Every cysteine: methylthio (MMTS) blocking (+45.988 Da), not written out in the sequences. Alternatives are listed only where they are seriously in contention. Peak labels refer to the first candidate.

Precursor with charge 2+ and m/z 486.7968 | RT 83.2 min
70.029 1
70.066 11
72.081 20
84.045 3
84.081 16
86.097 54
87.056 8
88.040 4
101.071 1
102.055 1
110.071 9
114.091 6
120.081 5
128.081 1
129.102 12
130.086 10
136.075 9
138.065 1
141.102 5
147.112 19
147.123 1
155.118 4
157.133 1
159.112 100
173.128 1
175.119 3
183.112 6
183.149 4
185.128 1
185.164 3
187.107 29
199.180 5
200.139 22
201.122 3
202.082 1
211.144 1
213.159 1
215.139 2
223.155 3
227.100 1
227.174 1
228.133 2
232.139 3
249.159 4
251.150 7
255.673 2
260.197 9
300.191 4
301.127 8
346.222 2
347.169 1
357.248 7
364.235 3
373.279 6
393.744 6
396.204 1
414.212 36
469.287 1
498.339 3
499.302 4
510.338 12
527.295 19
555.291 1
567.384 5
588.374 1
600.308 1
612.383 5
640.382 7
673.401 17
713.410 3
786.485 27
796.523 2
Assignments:
y1 147.112
y2 260.197
y3 373.279
y4 510.338
y4(2+) 255.673
y5 673.401
y6 786.485
y6(2+) 393.744
b2 187.107
b3 300.191
b5 600.308
y1-18 129.102
y1-17 130.086
a2 159.112
VL-28 internal 185.164
IL-28 internal 199.180
VL internal 213.159
HI-28 internal 223.155
IL internal 227.174
HI internal 251.150
YH internal 301.127
HIL internal 364.235
LYH internal 414.212
LYHI internal 527.295
imm(V) 72.081
imm(K-17) 84.081
imm(L/I) 86.097
imm(H) 110.071
imm(Y) 136.075
Call: SVLYHILK (almost certain)
Monoisotopic mass: 971.5804 Da
Error: -1.4 ppm
Share of listed intensity explained: 74%
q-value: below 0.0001
Precursor neutral mass: 971.579 Da
Order not shown by the fragments: S1-V2

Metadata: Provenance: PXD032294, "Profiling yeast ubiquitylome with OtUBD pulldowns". organism=Saccharomyces cerevisiae. The study tests an affinity resin built from a high-affinity ubiquitin-binding domain (OtUBD) for enriching ubiquitylated proteins from budding yeast lysates. One experiment compares OtUBD resin with a control resin under native and denaturing lysis. A second compares OtUBD-enriched ubiquitylomes of wild-type yeast with E3 ligase deletion strains (bre1Δ, pib1Δ) by label-free quantitation. Recorded for this sample: material: whole cell lysate, affinity pulldown eluate; medium: YPD; time: mid-exponential phase. Protease used: trypsin. Spectra were acquired on Q Exactive.